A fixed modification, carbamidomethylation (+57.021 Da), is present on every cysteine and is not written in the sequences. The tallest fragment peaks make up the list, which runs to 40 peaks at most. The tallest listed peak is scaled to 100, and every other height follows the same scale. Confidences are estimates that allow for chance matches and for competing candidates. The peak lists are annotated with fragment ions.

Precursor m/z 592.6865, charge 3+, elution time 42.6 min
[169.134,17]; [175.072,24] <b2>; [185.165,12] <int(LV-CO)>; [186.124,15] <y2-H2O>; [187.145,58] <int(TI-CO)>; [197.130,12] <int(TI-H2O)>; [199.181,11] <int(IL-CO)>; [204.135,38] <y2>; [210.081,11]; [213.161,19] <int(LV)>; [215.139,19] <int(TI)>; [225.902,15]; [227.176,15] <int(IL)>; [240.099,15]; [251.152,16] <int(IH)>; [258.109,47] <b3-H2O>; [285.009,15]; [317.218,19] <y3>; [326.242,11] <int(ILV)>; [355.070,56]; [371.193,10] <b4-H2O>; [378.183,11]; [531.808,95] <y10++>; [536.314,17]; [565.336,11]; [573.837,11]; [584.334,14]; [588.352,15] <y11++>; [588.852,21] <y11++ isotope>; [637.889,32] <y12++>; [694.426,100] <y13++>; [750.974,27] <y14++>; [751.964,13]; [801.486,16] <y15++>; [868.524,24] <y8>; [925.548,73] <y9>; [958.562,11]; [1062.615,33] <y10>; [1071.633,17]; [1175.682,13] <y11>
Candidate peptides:
1. SSTILVIHGPNLNLLGK (confident)
Modified residues: none | Precursor mass error: +4.0 ppm | Matched intensity: 77% | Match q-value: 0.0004 | Precursor neutral mass: 1775.038 Da

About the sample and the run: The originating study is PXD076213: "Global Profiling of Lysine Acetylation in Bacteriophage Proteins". Proteolysis was carried out with trypsin. The spectra come from Q Exactive HF, and fragmentation was by HCD.